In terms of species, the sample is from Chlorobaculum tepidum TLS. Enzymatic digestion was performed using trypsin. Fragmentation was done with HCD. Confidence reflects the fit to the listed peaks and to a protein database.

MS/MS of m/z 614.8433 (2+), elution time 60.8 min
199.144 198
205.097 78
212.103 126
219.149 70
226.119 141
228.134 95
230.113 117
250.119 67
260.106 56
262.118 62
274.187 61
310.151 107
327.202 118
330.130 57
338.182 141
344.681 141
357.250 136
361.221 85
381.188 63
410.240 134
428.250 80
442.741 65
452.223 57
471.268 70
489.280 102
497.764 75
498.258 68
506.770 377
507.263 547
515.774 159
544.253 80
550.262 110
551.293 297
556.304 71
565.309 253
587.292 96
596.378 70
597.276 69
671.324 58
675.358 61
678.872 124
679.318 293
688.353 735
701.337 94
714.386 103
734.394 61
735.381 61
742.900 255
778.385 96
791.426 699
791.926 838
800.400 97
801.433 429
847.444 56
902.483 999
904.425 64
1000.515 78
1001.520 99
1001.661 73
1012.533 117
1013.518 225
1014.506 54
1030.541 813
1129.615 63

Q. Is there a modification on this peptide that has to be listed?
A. Negative.

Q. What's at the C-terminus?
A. The residue is arginine (R).

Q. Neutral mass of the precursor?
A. 1227.672 Da [(m/z − 1.00728) × 2].

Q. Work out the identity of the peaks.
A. 338.182 is y2 +YR | 551.293 is y4 +NV | 688.353 is y5 +H | 344.681 is y5++ | 801.433 is y6 +I | 902.483 is y7 +T | 1030.541 is y8 +Q | 515.774 is y8++ | 1129.615 is y9 +V | 565.309 is y9++ | 199.144 is b2 +VV | 327.202 is b3 +Q | 428.250 is b4 +T | 671.324 is y5-NH3 | 442.741 is y7-H2O++ | 1012.533 is y8-H2O | 1013.518 is y8-NH3 | 506.770 is y8-H2O++ | 507.263 is y8-NH3++ | 556.304 is y9-H2O++ | 410.240 is b4-H2O | 212.103 is QT-H2O internal | 228.134 is VQ internal | 230.113 is QT internal

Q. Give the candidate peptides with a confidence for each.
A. VVQTIHNVYR
Posterior probability: 0.99
Other possibilities: none

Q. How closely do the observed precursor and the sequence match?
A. The computed m/z is 614.8435; the error is therefore -0.3 ppm.